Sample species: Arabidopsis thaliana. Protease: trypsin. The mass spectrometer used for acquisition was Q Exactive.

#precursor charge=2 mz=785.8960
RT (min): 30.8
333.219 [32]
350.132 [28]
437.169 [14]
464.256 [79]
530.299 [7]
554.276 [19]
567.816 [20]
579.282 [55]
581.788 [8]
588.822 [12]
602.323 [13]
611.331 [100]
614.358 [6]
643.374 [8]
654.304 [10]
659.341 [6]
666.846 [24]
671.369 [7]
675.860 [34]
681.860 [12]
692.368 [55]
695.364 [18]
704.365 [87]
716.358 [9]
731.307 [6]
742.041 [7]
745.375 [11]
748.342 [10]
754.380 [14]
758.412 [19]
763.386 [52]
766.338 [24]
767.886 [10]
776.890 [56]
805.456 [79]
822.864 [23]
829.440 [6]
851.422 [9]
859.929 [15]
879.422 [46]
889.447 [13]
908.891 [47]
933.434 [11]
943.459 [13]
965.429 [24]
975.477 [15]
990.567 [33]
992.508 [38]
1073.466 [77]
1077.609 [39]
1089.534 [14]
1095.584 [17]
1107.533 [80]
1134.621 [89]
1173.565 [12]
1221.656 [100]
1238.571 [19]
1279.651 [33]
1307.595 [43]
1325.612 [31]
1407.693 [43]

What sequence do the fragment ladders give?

The neutral mass is 1569.777 Da for the 2+ precursor at m/z 785.8960.

The y-ion series, read from the C-terminus, with a start of 19.018 (water plus a proton):
y? 333.219: +314.201 = an open gap
y? 464.256: +131.037 = M
y? 579.282: +115.026 = D
y? 692.368: +113.086 = L/I
y? 805.456: +113.088 = L/I
y? 990.567: +185.111 = K(+57.02)
y? 1077.609: +87.042 = S
y? 1134.621: +57.012 = G
y? 1221.656: +87.035 = S
MH+ exceeds the last y ion by 349.13, corresponding to a gap (could be W + Y, in either order)

For the b series, read from the N-terminus and start from a proton (1.007):
b? 350.132: +349.125 = a gap (could be W + Y, in either order)
b? 437.169: +87.037 = S
b? 766.338: +329.169 = an open gap
b? 879.422: +113.084 = L/I
b? 992.508: +113.086 = L/I
b? 1107.533: +115.025 = D
b? 1238.571: +131.038 = M
b? 1325.612: +87.041 = S
From: last b ion; to: whole peptide (MH+ - H2O); difference: 227.16 = a gap (could be K + V, in either order)

Result: [349.125 Da]SGSK[+57.0215]LLDMS[227.16 Da], incomplete where a mass is shown. Leu and Ile weigh the same, so both are written L.

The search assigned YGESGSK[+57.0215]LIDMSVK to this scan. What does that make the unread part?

Gap 349.125 -> YGE (349.127)
Gap 227.16 -> VK (227.163)
Total: 1569.771 Da calculated, 1569.777 Da from the precursor.

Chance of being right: 90%
Fragment ions: 333.219 y3 | 350.132 b3 | 437.169 b4 | 464.256 y4 | 530.299 y9-H2O++ | 554.276 b10++ | 567.816 y10++ | 579.282 y5 | 602.323 y11-H2O++ | 611.331 y11++ | 654.304 b12-H2O++ | 666.846 y12-H2O++ | 675.860 y12++ | 692.368 y6 | 695.364 y13-H2O++ | 704.365 y13++ | 766.338 b7 | 776.890 precursor-H2O++ | 805.456 y7 | 879.422 b8 | 975.477 b9-NH3 | 990.567 y8 | 992.508 b9 | 1077.609 y9 | 1089.534 b10-H2O | 1107.533 b10 | 1134.621 y10 | 1221.656 y11 | 1238.571 b11 | 1307.595 b12-H2O | 1325.612 b12